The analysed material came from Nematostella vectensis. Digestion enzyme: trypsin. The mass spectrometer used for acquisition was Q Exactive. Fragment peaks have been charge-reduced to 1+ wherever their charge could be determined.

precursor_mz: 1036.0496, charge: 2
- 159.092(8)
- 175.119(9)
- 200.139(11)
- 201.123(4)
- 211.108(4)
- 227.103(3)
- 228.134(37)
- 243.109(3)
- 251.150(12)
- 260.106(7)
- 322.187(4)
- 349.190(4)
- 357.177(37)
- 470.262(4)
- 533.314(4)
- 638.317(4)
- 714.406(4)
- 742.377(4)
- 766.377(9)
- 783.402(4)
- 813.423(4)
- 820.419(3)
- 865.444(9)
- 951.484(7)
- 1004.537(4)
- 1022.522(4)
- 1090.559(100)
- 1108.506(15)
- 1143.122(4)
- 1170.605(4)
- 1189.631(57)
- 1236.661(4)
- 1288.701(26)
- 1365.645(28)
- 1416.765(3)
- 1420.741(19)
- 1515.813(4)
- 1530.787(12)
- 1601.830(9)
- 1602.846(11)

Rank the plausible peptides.
NLEIANQVVPESLMALAMK
Certainty: 99%

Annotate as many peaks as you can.
a2 = 200.14, int SL = 201.12, b2-NH3 = 211.11, int PE = 227.10, b2 = 228.13, int NQ = 243.11, y3 = 349.19, b3 = 357.18, b4 = 470.26, y5 = 533.31, b6-NH3 = 638.32, b7-NH3 = 766.38, b7 = 783.40, b8-NH3 = 865.44, y10 = 1090.56, y11 = 1189.63, y12 = 1288.70, y13 = 1416.77, y14 = 1530.79, y15 = 1601.83, y15+i = 1602.85

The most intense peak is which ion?
At m/z 1090.559 the ion is y10, which denotes the last 10 residues (PESLMALAMK), charge 1+.

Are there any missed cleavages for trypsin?
Count: 0.

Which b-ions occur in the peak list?
b2, b3, b4 and b7.

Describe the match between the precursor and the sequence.
Since the calculated m/z is 1036.0499, the error works out to -0.3 ppm.